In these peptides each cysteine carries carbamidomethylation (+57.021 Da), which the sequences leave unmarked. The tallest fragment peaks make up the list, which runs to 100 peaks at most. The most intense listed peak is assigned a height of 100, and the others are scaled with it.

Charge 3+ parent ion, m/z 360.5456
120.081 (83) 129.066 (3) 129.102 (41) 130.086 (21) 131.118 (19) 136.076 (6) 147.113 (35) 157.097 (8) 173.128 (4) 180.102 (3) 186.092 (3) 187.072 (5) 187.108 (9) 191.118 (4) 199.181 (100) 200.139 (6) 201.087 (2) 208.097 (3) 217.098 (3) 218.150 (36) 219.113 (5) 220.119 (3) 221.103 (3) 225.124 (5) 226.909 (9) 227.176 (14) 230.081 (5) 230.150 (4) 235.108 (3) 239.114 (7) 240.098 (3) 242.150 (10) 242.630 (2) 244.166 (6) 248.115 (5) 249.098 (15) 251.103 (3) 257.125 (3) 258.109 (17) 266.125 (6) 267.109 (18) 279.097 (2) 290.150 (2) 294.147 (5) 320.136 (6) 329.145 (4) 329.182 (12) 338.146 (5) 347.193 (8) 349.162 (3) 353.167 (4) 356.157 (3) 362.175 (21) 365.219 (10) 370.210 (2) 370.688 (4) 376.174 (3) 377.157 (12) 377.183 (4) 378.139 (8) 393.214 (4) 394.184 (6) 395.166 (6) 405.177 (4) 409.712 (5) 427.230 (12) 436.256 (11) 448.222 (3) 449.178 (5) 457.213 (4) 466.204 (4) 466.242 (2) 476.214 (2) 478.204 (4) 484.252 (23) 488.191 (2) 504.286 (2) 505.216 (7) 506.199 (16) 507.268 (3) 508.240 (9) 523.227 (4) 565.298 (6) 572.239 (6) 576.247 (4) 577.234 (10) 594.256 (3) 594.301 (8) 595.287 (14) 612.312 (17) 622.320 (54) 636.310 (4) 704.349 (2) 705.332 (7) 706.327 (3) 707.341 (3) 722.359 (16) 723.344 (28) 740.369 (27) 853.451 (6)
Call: LLIQQHEAK, probability 99%
PTMs: none
Share of listed intensity explained: 56%
Cleavages seen: 7 of 8
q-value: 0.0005
Protein match: Kinesin heavy chain (P21613)
Protein positions: 631-639
Neutral mass: 1078.615 Da
Stretches of unproven order: none
Peak assignments:
m/z 129.102: y1-H2O
m/z 130.086: y1-NH3
m/z 147.113: y1
m/z 199.181: a2
m/z 200.139: y2-H2O
m/z 201.087: int. EA
m/z 218.150: y2
m/z 227.176: b2
m/z 239.114: int. HE-CO
m/z 242.150: int. IQ
m/z 242.630: y4++
m/z 249.098: int. HE-H2O
m/z 257.125: int. QQ
m/z 266.125: int. QH
m/z 267.109: int. HE
m/z 320.136: int. HEA-H2O
m/z 329.182: y3-H2O
m/z 338.146: int. HEA
m/z 347.193: y3
m/z 362.175: y6-NH3++
m/z 370.210: int. IQQ
m/z 370.688: y6++
m/z 377.157: int. QHE-H2O
m/z 394.184: int. QQH
m/z 395.166: int. QHE
m/z 427.230: y7++
m/z 466.204: int. QHEA
m/z 466.242: y4-H2O
m/z 484.252: y4
m/z 507.268: int. IQQH
m/z 523.227: int. QQHE
m/z 594.301: y5-H2O
m/z 595.287: y5-NH3
m/z 612.312: y5
m/z 722.359: y6-H2O
m/z 723.344: y6-NH3
m/z 740.369: y6
m/z 853.451: y7

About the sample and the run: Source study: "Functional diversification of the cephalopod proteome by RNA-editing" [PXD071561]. Taxon: Doryteuthis pealeii. Enzymatic digestion was performed using trypsin. The measurements used Orbitrap Exploris 480 as the mass spectrometer and HCD for fragmentation.